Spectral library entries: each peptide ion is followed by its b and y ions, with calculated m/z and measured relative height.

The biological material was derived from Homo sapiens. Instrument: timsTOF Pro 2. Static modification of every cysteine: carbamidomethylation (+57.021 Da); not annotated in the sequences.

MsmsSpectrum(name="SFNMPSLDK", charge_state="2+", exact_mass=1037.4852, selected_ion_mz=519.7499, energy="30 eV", masses=[262.140, 349.151, 559.309, 690.349, 804.392], heights=[461, 673, 1000, 417, 577], label=["y2", "b3", "y5", "y6", "y7"])

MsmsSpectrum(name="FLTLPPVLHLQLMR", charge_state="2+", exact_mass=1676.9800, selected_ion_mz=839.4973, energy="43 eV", masses=[261.160, 362.207, 419.243, 547.302, 669.397, 797.445, 910.529, 1106.650, 1203.703], heights=[969, 824, 553, 283, 1000, 465, 421, 566, 962], label=["b2", "b3", "y3", "y4", "b6", "y6", "y7", "y9", "y10"])

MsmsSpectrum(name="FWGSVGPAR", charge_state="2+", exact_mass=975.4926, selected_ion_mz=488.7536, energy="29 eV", masses=[400.230, 499.299, 577.277, 586.331, 643.352, 731.351, 829.432], heights=[521, 708, 493, 812, 507, 979, 1000], label=["y4", "y5", "b5", "y6", "y7", "b7", "y8"])

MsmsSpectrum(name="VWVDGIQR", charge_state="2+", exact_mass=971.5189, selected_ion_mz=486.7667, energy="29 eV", masses=[286.155, 473.283, 500.250, 588.310, 670.356, 687.378, 873.458], heights=[442, 1000, 645, 386, 305, 665, 371], label=["b2", "y4", "b4", "y5", "b6", "y6", "y7"])